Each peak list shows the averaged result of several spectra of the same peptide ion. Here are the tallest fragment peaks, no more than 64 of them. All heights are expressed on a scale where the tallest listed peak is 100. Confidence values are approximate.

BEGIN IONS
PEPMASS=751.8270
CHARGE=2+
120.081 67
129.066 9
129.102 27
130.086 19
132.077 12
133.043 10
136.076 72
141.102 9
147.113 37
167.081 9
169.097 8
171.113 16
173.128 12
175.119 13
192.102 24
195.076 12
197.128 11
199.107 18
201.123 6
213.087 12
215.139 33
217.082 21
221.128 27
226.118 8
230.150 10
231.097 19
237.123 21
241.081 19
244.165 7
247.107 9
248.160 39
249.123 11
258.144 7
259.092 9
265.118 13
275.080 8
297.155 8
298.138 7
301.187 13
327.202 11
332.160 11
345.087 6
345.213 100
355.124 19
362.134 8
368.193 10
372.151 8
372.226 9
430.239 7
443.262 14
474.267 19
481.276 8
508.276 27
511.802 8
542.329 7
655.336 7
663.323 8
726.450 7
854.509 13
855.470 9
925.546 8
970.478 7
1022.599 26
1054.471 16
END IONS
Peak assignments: {"147.113": "y1", "248.160": "y2", "345.213": "y3", "508.276": "y4", "970.478": "y8", "259.092": "b2", "129.102": "y1-H2O", "130.086": "y1-NH3", "230.150": "y2-H2O", "327.202": "y3-H2O", "241.081": "b2-H2O", "355.124": "b3-H2O", "231.097": "a2", "171.113": "PT-CO internal", "173.128": "SL-CO internal", "199.107": "PT internal", "201.123": "SL internal", "275.080": "NC[Carbamidomethyl] internal", "120.081": "imm F", "133.043": "imm C(cam)", "136.076": "imm Y"}
Plausible peptides: {"EENC[Carbamidomethyl]DSLFYPTK": "high, 99%"}
Backbone bonds with an ion: 6 of 11

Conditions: Source organism: Escherichia coli. Acquired with HCD fragmentation.